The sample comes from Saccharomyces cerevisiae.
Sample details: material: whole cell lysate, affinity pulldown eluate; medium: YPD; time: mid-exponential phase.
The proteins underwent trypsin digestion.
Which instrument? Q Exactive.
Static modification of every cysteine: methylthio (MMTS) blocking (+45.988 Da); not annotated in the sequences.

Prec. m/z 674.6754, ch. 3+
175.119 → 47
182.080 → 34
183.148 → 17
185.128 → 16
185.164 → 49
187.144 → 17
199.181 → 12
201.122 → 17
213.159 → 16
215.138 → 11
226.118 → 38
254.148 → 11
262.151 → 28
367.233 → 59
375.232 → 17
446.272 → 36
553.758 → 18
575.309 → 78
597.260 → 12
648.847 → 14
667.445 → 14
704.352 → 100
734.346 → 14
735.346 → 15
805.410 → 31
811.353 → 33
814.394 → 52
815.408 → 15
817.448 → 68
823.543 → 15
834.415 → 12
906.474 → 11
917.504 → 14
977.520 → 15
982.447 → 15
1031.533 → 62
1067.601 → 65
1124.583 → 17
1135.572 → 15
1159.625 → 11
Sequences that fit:
#1 [Gln->pyro-Glu]-QGLISEDHKDVIEEALSR (99%)
Modifications: cyclisation to pyroglutamate on the N-terminus | Explained intensity: 56% | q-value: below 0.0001 | Order taken from the database: Q1-I4, S5-D7
What each peak is:
175.12	y1
185.13	int AL
185.16	int VI-CO
201.12	int IS
213.16	int VI
254.15	a3
262.15	y2
375.23	y3
446.27	y4
553.76	b10²⁺
575.31	y5
648.85	y11²⁺
704.35	y6
814.39	y14²⁺
817.45	y7
1031.53	y9
1159.63	y10